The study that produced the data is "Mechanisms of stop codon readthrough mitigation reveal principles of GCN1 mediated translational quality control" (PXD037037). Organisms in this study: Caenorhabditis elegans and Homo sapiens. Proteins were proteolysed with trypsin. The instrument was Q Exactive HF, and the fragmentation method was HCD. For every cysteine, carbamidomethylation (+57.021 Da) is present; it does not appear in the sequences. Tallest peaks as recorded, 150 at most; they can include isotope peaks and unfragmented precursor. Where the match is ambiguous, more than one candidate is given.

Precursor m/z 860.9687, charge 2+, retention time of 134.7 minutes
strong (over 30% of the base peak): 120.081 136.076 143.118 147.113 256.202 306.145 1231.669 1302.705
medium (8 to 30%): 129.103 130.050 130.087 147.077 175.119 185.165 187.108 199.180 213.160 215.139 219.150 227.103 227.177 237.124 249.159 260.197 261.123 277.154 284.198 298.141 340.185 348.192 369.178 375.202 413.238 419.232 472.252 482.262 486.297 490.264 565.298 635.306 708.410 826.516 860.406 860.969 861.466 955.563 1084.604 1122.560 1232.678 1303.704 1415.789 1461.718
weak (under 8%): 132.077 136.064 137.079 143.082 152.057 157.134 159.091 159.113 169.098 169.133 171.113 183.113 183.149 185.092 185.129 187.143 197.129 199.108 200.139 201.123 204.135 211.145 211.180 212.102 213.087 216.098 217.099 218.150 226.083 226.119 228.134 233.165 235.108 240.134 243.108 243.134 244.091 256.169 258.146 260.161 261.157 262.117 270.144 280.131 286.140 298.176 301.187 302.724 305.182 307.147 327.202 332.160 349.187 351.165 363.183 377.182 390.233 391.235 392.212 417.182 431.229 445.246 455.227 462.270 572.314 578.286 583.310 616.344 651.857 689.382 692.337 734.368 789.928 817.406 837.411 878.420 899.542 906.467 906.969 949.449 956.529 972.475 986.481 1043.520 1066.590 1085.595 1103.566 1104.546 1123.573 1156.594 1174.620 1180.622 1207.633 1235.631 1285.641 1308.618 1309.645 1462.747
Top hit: AAYLAFEEARLPELK - high
Mods: none
Elemental formula: C80H125N19O23
Error: +1.9 ppm
Cleavages seen: 11 of 14
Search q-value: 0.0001
Protein: Coiled-coil domain-containing protein (CELE_Y73E7A.1, Q9GUM1)
Organism: Caenorhabditis elegans
Precursor neutral mass: 1719.923 Da
Identified fragments:
ion	m/z
Imm-F	120.081
y1-H2O	129.103
y1-NH3	130.087
Imm-Y	136.076
Imm-Y 13C	137.079
b2	143.082
y1	147.113
int LA-CO	157.134
int LP-CO	183.149
int LA	185.129
int PE-CO	199.108
int LP	211.145
int EL-CO	215.139
int PE	227.103
int AY	235.108
int EL	243.134
int YL-CO	249.159
y2	260.197
int YL	277.154
b3	306.145
b3 13C	307.147
int LPE	340.185
int AYL	348.192
a4	391.235
b4	419.232
a5	462.270
b5-H2O	472.252
y4	486.297
b5	490.264
y10++	616.344
y11++	651.857
y13++	789.928
y7	826.516
precursor++	860.969
precursor++ 13C	861.466
y8	955.563
y9-H2O	1066.590
y9	1084.604
b10-H2O	1104.546
b10	1122.560
b10 13C	1123.573
y10	1231.669
y10 13C	1232.678
b11	1235.631
y11	1302.705
y11 13C	1303.704
y12	1415.789